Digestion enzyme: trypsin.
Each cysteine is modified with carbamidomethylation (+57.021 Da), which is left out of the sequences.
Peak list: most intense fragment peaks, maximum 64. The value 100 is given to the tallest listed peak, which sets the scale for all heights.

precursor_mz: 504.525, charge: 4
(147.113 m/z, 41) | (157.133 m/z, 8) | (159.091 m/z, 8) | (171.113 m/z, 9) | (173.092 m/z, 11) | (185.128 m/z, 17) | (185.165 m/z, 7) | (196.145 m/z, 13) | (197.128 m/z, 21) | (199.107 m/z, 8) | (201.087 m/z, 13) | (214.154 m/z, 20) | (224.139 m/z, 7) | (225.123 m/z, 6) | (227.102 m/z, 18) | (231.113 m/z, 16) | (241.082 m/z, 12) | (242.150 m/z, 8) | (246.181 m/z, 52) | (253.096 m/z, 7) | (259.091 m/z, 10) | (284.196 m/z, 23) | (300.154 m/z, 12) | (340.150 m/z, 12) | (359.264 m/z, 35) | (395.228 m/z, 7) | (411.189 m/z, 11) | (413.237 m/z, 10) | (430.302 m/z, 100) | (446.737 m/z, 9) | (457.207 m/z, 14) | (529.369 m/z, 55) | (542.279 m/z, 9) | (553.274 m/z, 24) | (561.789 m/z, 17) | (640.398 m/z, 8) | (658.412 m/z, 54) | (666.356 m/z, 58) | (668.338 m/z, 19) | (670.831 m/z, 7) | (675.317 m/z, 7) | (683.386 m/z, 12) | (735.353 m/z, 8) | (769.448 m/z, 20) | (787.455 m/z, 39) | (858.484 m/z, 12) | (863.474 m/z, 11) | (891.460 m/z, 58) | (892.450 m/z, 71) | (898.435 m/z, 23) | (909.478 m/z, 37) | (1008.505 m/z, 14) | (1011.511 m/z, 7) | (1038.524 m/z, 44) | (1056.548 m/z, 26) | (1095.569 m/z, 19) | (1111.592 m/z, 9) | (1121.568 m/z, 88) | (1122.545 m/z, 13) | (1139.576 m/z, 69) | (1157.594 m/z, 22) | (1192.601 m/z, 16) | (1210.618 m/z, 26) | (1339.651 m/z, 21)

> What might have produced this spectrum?
#1 QLGDRLPEFTAEEVALVK - 99%

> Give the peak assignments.
ion	m/z
y1	147.11
int(AL-CO)	157.13
int(LG)	171.11
int(TA)	173.09
int(AL)	185.13
int(PE-CO)	199.11
int(AE)	201.09
a2	214.15
b2-H2O	224.14
b2-NH3	225.12
int(PE)	227.10
int(EE-H2O)	241.08
b2	242.15
y2	246.18
int(EE)	259.09
int(VAL)	284.20
int(EVA)	300.15
y3	359.26
int(EVAL)	413.24
y4	430.30
y5	529.37
b5-NH3	553.27
y6-H2O	640.40
y6	658.41
b6-NH3	666.36
b12-NH3 2+	670.83
b6	683.39
b13-NH3 2+	735.35
y7-H2O	769.45
y7	787.46
y8	858.48
b8-H2O	891.46
b8-NH3	892.45
b8	909.48
b9	1056.55
b10-H2O	1139.58
b10	1157.59
b11-H2O	1210.62
b12-H2O	1339.65

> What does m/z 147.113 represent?
m/z 147.113 is labelled y1, which refers to the last residue (K), charge 1+.

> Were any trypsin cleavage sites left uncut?
Cleavage did not occur after R5; the total is 1.

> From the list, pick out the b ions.
b2, b6, b8, b9 and b10.